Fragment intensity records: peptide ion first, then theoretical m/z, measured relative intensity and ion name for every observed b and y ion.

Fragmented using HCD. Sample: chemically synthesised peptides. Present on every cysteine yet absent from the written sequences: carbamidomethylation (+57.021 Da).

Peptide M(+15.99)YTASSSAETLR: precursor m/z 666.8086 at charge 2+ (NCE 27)
175.1190 4 y1
288.2030 3 y2
311.1060 83 b2
389.2507 6 y3
412.1537 27 b3
483.1908 6 b4
511.7593 1 y10^2
518.2933 5 y4
570.2228 4 b5
589.3304 9 y5
676.3624 16 y6
763.3945 32 y7
850.4265 68 y8
921.4636 75 y9
1022.5113 100 y10
1185.5746 11 y11

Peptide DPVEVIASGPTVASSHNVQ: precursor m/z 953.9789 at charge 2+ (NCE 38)
147.0764 17 y1
213.0870 29 b2
246.1448 3 y2
312.1554 49 b3
360.1878 2 y3
441.1980 100 b4
497.2467 15 y4
540.2664 41 b5
584.2787 8 y5
653.3505 8 b6
671.3107 9 y6
724.3876 4 b7
742.3478 7 y7
841.4163 4 y8
1096.5382 4 y11
1183.5702 3 y12
1254.6073 2 y13

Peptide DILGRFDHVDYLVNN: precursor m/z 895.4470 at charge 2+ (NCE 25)
133.0608 2 y1
229.1183 2 b2
247.1037 22 y2
342.2024 1 b3
346.1721 13 y3
459.2562 7 y4
477.7432 2 b8^2
527.2775 4 b9^2
555.3250 1 b5
584.7909 22 b10^2
622.3195 4 y5
666.3226 72 b11^2
702.3933 2 b6
722.8646 100 b12^2
724.8495 2 y12^2
737.3464 3 y6
772.3988 65 b13^2
781.3915 4 y13^2
817.4203 8 b7
829.4203 48 b14^2
836.4149 1 y7
837.9335 4 y14^2
954.4792 6 b8
973.4738 3 y8
1053.5476 13 b9
1088.5007 1 y9
1168.5746 11 b10
1331.6378 8 b11
1444.7219 11 b12
1448.6917 1 y12
1543.7904 9 b13

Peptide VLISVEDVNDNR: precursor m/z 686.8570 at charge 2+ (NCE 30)
175.1190 10 y1
213.1598 93 b2
289.1619 24 y2
326.2438 12 b3
404.1888 3 y3
413.2758 6 b4
431.1885 3 y7^2
480.7227 6 y8^2
518.2318 14 y4
524.2387 2 y9^2
580.7808 6 y10^2
617.3002 23 y5
637.3228 2 y11^2
732.3271 29 y6
861.3697 69 y7
960.4381 33 y8
1047.4701 100 y9
1160.5542 43 y10
1273.6383 2 y11

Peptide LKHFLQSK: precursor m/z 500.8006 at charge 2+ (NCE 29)
147.1128 10 y1
234.1448 14 y2
242.1863 29 b2
362.2034 6 y3
379.2452 5 b3
380.2110 100 y6^2
444.2585 43 y7^2
475.2875 20 y4
622.3559 44 y5
639.3977 3 b5
759.4148 91 y6
767.4563 5 b6
854.4883 1 b7

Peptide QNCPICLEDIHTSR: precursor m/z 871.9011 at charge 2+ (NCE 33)
175.1190 12 y1
243.1088 37 b2
262.1510 12 y2
363.1987 25 y3
403.1394 30 b3
500.2576 40 y4
565.7666 11 y9^2
613.3416 50 y5
622.3086 8 y10^2
670.8350 17 y11^2
728.3686 29 y6
750.8503 13 y12^2
857.4112 32 y7
970.4952 36 y8
1130.5259 80 y9
1243.6100 17 y10
1340.6627 100 y11
1500.6934 16 y12

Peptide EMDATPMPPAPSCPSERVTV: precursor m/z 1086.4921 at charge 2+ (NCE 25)
548.2021 25 b5
645.2549 6 b6
698.8481 100 y13^2
776.2953 29 b7
787.4308 12 y7
812.8947 79 y15^2
863.4186 21 y16^2
977.4288 9 b18^2
1027.9526 6 b19^2
1041.4380 8 b10
1131.5463 33 y10
1299.6361 8 y12
1396.6890 69 y13
1624.7822 21 y15

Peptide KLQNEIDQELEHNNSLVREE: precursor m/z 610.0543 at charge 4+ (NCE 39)
148.0604 19 y1
242.1863 16 b2
277.1030 3 y2
307.1689 7 b5^2
370.2449 28 b3
433.2041 42 y3
484.2878 22 b4
532.2725 100 y4
549.2703 55 y9^2
549.7749 23 b9^2
613.3304 91 b5
613.7916 8 y10^2
645.3566 42 y5
670.3337 17 y11^2
670.8383 12 b11^2
726.4145 13 b6
732.3887 34 y6
734.8550 10 y12^2
796.3892 5 b13^2
798.8843 5 y13^2
841.4414 21 b7
846.4316 37 y7
853.4106 6 b14^2
856.3977 12 y14^2
960.4745 69 y8
969.5000 5 b8
1097.5334 38 y9
1098.5118 18 y18^2
1098.5426 18 b9
1226.5760 13 y10
1339.6600 6 y11

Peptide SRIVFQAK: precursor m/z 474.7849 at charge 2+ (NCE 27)
147.1128 63 y1
218.1499 59 y2
244.1404 11 b2
302.1843 8 b5^2
346.2085 9 y3
357.2245 4 b3
366.2136 19 b6^2
401.7321 7 b7^2
431.2689 3 y7^2
456.2929 39 b4
493.2769 17 y4
592.3453 13 y5
603.3613 52 b5
705.4294 19 y6
731.4199 100 b6
802.4570 84 b7

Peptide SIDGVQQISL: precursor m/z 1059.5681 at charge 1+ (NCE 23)
460.2766 7 y4
472.2402 9 b5
588.3351 22 y5
600.2988 11 b6
728.3574 49 b7
744.4250 2 y7
841.4414 100 b8
859.4520 7 y8
928.4734 24 b9

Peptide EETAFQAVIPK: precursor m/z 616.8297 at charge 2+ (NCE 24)
147.1128 5 y1
244.1656 100 y2
259.0925 19 b2
357.2496 32 y3
360.1401 6 b3
401.7447 8 y7^2
431.1772 4 b4
437.2633 3 y8^2
456.3181 7 y4
487.7871 8 y9^2
527.3552 22 y5
578.2457 3 b5
655.4138 38 y6
777.3414 2 b7
802.4822 60 y7
873.5193 25 y8
876.4098 8 b8
974.5670 37 y9
989.4938 8 b9

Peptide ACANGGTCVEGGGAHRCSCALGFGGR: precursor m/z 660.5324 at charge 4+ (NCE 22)
232.0750 40 b2
303.1122 12 b3
417.1551 5 b4
459.8803 1 y12^3
474.1765 1 b5
493.2518 3 y5
521.5736 1 y15^3
531.1980 1 b6
540.5808 2 y16^3
583.5950 3 y17^3
616.6178 2 y18^3
620.7874 3 y11^2
669.9613 3 y19^3
678.5980 1 b20^3
689.3168 2 y12^2
703.6439 4 y20^3
722.6511 10 y21^3
724.8353 1 y13^2
741.6582 29 y22^3
753.3461 1 y14^2
779.6725 39 y23^3
781.8568 2 y15^2
784.3226 1 b23^3
803.3516 100 y24^3
810.3676 10 y16^2
856.6951 2 y25^3
874.8889 6 y17^2
891.3447 1 b9
924.4230 2 y18^2
924.4356 2 y9
1004.4384 1 y19^2

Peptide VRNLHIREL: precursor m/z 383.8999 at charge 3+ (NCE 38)
132.1019 35 y1
256.1768 36 b2
334.1979 13 y5^2
370.2197 100 b3
417.2456 79 y3
483.3038 37 b4
530.3297 81 y4
620.3627 23 b5
667.3886 31 y5